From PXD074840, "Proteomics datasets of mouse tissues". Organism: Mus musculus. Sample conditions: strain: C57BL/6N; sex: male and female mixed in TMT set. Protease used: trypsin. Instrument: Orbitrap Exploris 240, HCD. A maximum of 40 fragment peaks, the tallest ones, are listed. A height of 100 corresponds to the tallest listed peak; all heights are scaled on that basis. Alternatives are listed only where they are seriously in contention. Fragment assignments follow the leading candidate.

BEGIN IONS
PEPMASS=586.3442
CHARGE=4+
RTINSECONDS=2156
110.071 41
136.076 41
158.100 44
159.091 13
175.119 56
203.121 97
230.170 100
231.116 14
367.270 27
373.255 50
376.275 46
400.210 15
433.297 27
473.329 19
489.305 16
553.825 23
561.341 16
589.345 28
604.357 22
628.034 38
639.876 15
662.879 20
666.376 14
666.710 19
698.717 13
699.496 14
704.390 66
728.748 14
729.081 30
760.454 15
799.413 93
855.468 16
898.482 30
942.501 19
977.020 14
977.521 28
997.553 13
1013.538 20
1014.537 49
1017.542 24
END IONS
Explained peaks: 376.28 y1, 367.27 y2^2, 136.08 imm(Y), 230.17 cleaved tag
Likeliest peptide: [+229.1629]-K[+229.1629]YMEENDQLK[+229.1629]K[+229.1629]
How sure: low
Observed mass: 2341.348 Da